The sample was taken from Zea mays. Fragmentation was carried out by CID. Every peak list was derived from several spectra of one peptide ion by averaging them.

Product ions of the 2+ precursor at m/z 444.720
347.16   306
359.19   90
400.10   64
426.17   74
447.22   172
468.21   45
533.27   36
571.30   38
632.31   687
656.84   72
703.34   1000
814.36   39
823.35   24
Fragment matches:
347.16,y3
632.31,y5
703.34,y6
814.36,y7-NH3
426.17,b4-NH3
Suggested sequence: GQAWVN(deam)GR
Match confidence: probable
Elemental formula: C38H57N13O12
Theoretical neutral mass: 887.4250 Da
Share of listed intensity explained: 80%
Residues the ladder does not order: G1-Q2, W4-V5, N6-R8